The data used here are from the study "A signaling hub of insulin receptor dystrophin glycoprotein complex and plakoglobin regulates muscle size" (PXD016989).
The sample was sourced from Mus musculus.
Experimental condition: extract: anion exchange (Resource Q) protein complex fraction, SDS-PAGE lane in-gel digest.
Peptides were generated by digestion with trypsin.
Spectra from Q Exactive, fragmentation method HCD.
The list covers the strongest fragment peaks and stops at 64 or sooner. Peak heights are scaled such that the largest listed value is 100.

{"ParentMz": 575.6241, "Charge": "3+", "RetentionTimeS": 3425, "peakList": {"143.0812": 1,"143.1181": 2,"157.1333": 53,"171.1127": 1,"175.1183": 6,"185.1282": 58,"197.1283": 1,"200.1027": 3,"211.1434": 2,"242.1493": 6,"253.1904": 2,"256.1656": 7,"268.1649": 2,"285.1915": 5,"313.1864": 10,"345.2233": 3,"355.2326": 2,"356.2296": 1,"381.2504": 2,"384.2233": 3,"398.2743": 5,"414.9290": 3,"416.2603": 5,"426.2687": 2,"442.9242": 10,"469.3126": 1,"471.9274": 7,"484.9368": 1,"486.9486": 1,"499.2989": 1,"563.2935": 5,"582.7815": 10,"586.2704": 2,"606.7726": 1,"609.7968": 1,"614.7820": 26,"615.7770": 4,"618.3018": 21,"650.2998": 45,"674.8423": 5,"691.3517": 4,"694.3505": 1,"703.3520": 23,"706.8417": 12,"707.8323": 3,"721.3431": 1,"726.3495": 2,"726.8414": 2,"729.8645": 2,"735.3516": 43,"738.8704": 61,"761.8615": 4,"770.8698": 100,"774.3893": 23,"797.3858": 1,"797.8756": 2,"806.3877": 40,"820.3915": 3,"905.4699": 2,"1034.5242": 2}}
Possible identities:
1. LAAGLAGSLEEQM(+15.99)AGLR with a sodium ion in place of a proton (+21.982 Da) (unlocalised)	90%
Protein: Alpha-actinin-3 (Actn3, O88990)
Taxon: Mus musculus
Marked peaks:
m/z 143.0812: internal AA
m/z 143.1181: internal GL-CO
m/z 157.1333: a2
m/z 171.1127: internal GL
m/z 175.1183: y1
m/z 185.1282: b2
m/z 200.1027: internal AAG
m/z 242.1493: internal AGL
m/z 256.1656: b3
m/z 285.1915: a4
m/z 313.1864: b4
m/z 345.2233: y3
m/z 398.2743: a5
m/z 416.2603: y4
m/z 426.2687: b5
m/z 499.2989: y5-CH4SO
m/z 563.2935: y5
m/z 582.7815: y11-CH4SO²⁺
m/z 586.2704: y10²⁺
m/z 614.7820: y11²⁺
m/z 618.3018: y12-CH4SO²⁺
m/z 650.2998: y12²⁺
m/z 674.8423: y13-CH4SO²⁺
m/z 691.3517: y6
m/z 703.3520: y14-CH4SO²⁺
m/z 706.8417: y13²⁺
m/z 726.3495: y14-H2O²⁺
m/z 726.8414: y14-NH3²⁺
m/z 735.3516: y14²⁺
m/z 738.8704: y15-CH4SO²⁺
m/z 761.8615: y15-H2O²⁺
m/z 770.8698: y15²⁺
m/z 774.3893: y16-CH4SO²⁺
m/z 797.3858: y16-H2O²⁺
m/z 797.8756: y16-NH3²⁺
m/z 806.3877: y16²⁺
m/z 820.3915: y7
m/z 905.4699: b10